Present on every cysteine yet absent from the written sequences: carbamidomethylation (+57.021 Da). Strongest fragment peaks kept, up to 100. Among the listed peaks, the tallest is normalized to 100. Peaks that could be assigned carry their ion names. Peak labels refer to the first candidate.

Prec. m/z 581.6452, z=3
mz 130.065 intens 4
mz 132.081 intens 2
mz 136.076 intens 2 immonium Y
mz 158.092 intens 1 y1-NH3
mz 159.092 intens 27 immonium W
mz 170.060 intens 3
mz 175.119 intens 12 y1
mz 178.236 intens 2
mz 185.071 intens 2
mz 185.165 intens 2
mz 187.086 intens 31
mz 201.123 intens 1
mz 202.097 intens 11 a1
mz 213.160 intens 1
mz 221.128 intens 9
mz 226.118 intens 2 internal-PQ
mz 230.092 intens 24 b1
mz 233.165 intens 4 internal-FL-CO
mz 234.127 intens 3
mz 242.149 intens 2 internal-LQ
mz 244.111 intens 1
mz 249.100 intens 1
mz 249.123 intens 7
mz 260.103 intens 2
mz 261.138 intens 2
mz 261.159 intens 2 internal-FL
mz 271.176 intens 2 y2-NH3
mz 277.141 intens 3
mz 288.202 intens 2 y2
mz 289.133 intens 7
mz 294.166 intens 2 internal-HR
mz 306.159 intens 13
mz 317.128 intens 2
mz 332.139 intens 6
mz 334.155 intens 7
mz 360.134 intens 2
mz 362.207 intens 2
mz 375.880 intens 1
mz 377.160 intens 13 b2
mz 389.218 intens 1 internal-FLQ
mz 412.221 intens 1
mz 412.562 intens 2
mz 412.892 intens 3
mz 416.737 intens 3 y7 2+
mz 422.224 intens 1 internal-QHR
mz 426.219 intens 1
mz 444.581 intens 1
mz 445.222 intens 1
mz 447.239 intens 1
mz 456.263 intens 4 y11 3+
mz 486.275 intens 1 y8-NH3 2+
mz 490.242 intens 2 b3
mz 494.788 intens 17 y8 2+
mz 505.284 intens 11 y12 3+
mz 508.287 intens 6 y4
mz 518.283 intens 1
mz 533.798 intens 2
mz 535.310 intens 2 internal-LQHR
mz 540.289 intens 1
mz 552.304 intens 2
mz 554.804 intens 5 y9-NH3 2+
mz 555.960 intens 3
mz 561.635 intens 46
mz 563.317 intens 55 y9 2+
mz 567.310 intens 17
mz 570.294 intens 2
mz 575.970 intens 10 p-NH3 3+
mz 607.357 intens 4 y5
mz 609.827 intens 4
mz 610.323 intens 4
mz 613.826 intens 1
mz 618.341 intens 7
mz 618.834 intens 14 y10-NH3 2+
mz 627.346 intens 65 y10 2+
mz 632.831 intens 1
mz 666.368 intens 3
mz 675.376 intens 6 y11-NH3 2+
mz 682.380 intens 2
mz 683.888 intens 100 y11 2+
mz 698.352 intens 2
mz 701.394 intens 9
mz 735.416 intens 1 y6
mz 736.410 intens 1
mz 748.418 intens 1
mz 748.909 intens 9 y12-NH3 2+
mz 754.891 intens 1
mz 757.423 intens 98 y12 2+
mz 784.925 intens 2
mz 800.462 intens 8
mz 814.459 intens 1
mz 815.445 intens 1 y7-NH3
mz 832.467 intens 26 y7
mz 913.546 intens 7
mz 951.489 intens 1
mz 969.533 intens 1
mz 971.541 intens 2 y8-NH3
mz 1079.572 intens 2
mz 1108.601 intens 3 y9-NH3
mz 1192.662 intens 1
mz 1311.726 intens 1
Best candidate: [Carbamyl]-WFLQHRPQVGYIR
Confidence: good
Calculated monoisotopic mass: 1741.9165 Da; Precursor mass error: -1.6 ppm; Bonds covered: 11 of 12; Observed mass: 1741.914 Da

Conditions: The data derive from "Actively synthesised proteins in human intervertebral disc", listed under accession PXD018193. The origin of the sample is Homo sapiens. Sample conditions: material: annulus fibrosus; treatment: ex vivo explant culture with heavy arginine and lysine in hypoxia (1% oxygen); time: 7 days; medium: arginine- and lysine-free alpha-MEM with 10% dialysed FBS, Arg6 and Lys4. Proteins were digested with trypsin. Mass spectrometer Orbitrap Fusion Lumos, fragmentation HCD.